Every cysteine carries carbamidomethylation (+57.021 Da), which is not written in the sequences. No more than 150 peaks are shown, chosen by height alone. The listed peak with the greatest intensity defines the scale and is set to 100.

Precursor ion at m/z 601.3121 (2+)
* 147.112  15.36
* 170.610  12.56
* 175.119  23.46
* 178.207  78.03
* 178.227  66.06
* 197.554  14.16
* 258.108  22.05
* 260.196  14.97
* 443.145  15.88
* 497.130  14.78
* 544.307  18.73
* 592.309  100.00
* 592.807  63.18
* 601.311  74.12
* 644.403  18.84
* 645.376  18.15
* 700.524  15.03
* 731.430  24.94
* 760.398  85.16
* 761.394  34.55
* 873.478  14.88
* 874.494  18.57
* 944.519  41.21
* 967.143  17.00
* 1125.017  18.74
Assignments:
y1 +R: 175.119
y4 +EVK[GG]: 645.376
y5 +D: 760.398
y6 +I: 873.478
y7 +A: 944.519
b2 +QE: 258.108
precursor-18^2: 592.309
precursor^2: 601.311
precursor-18^2 isotope: 592.807
y5 isotope: 761.394
Interpretation: QEAIDEVK[GG]R 0.99
Modifications: a diglycine remnant of ubiquitin on K8
Formula: C49H84N16O19
Calculated mass: 1200.6099 Da
Precursor error: -0.2 ppm
Matched intensity: 57%
Protein: Rab GTPase-binding effector protein 1 (RABEP1, Q15276)
Protein positions: 100-108

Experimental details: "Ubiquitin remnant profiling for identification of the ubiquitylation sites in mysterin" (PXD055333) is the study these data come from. Organism(s): Homo sapiens. Experimental condition: strain: HEK293T; material: cells; genotype: mysterin wild type overexpression; extract: K-ε-GG ubiquitin remnant peptide enrichment. Protein cleavage by trypsin. Instrument: Orbitrap Fusion Lumos; fragmentation: HCD.